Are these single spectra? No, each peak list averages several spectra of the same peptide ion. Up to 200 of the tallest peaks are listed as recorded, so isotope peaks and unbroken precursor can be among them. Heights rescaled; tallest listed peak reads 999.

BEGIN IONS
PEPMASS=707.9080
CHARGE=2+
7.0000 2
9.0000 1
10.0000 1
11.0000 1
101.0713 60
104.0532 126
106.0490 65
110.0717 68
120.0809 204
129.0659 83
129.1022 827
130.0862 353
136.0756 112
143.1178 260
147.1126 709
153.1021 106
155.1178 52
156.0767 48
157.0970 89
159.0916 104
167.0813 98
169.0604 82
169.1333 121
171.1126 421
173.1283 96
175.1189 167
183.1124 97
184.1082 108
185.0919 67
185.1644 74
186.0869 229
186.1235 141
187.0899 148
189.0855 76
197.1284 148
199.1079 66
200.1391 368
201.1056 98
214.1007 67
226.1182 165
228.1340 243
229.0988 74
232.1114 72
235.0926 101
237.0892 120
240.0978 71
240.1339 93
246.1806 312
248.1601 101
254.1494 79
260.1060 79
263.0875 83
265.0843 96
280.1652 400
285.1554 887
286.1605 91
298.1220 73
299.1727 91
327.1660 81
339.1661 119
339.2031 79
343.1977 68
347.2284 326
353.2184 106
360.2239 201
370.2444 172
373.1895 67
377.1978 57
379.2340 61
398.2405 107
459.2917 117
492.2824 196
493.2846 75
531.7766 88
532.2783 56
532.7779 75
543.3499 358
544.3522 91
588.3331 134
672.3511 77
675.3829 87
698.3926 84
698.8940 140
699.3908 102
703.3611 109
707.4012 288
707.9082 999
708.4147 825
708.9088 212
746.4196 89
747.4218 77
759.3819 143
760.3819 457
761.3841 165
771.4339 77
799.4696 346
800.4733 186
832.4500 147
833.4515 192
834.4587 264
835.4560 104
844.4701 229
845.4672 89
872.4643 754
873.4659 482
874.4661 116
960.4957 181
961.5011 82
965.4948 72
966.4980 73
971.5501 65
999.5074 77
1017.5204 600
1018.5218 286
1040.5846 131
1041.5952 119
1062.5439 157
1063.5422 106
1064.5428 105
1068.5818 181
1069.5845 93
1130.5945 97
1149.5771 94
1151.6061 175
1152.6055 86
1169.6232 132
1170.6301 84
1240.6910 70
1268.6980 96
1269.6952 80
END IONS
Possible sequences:
1. AMRDVVSIPVTVK (confidence 0.99)
Modifications: none; Intensity explained: 38%; Protein: tRNA-dihydrouridine(20/20a) synthase (dusA, P32695); Position in protein: 141-153; Order not shown by the fragments: A1-V6, P9-V10
Marked peaks: 147.1126 y1, 246.1806 y2, 347.2284 y3, 543.3499 y5, 672.3511 b6, 759.3819 b7, 872.4643 b8, 1068.5818 b10, 1169.6232 b11, 1268.6980 b12, 129.1022 y1-H2O, 130.0862 y1-NH3, 844.4701 a8, 1040.5846 a10, 1240.6910 a12, 698.8940 precursor-H2O^2, 707.9082 precursor^2, 104.0532 imm(M), 544.3522 y5 M+1, 699.3908 precursor-H2O^2 M+1, 708.4147 precursor^2 M+1, 708.9088 precursor^2 M+2, 845.4672 a8 M+1, 873.4659 b8 M+1, 874.4661 b8 M+2, 1041.5952 a10 M+1, 1069.5845 b10 M+1, 1170.6301 b11 M+1, 1269.6952 b12 M+1

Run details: Organism: Escherichia coli. Which fragmentation method? HCD.